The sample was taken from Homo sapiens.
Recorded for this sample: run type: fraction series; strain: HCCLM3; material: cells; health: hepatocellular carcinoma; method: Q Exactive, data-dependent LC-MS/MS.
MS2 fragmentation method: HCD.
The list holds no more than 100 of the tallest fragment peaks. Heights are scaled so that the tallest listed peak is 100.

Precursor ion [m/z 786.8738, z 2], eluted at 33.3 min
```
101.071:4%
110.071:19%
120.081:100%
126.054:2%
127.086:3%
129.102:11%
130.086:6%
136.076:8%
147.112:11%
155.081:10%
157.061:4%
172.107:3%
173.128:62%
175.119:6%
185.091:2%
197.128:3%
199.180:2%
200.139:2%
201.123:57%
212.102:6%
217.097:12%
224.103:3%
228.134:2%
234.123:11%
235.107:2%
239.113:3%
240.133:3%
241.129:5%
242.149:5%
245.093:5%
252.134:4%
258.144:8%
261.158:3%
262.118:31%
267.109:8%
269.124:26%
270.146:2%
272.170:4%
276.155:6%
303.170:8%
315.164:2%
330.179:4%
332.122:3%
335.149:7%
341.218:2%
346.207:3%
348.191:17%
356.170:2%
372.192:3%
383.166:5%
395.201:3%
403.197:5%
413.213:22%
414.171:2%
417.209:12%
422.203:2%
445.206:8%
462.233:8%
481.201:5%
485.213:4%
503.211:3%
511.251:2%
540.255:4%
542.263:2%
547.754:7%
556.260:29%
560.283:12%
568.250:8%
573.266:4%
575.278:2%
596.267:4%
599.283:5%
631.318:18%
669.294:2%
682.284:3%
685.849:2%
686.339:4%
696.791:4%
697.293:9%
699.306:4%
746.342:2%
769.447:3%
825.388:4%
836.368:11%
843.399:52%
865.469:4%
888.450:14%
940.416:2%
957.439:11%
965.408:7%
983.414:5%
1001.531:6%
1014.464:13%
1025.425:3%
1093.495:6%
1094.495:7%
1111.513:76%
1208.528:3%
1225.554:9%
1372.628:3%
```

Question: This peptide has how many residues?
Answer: The peptide is 14 residues long.

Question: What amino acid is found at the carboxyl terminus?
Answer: Lysine, K.

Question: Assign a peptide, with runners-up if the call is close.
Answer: SLFNPGNPDAFHEK (prob. 99%)

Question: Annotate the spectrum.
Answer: 120.081 (F immonium), 1111.513 (y_10+), 173.128 (a_2+), 201.123 (b_2+), 843.399 (y_7+), 262.118 (int. FN), 556.260 (y_10++), 269.124 (int. NPG), 413.213 (y_3+), 110.071 (H immonium), 631.318 (y_5+), 348.191 (b_3+), 1014.464 (y_9+), 560.283 (y_4+), 234.123 (int. FN-CO), 129.102 (y_1-H2O+), 147.112 (y_1+), 957.439 (y_8+), 155.081 (int. PG), 697.293 (int. PDAFHE), 1225.554 (y_11+), 445.206 (b_4-NH3+), 462.233 (b_4+), 568.250 (int. PDAFH), 258.144 (y_2-H2O+), 267.109 (int. HE), 1094.495 (y_10-NH3+), 212.102 (int. NP), 276.155 (y_2+), 130.086 (y_1-NH3+), 1093.495 (y_10-H2O+), 383.166 (int. NPGN), 481.201 (int. PGNPD), 599.283 (b_6-NH3+), 330.179 (b_3-H2O+), 825.388 (y_7-H2O+), 485.213 (int. AFHE), 261.158 (int. LF), 1372.628 (y_12+), 395.201 (y_3-H2O+), 1208.528 (y_11-NH3+), 127.086 (int. PG-CO), 239.113 (int. HE-CO), 422.203 (y_7++), 542.263 (b_5-NH3+), 746.342 (y_6+), 356.170 (int. AFH), 940.416 (y_8-NH3+)

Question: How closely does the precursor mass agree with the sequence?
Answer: Calculation gives m/z 786.8757, hence an error of -2.4 ppm.

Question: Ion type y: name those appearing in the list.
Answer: y1, y2, y3, y4, y5, y6, y7, y8, y9, y10, y11 and y12.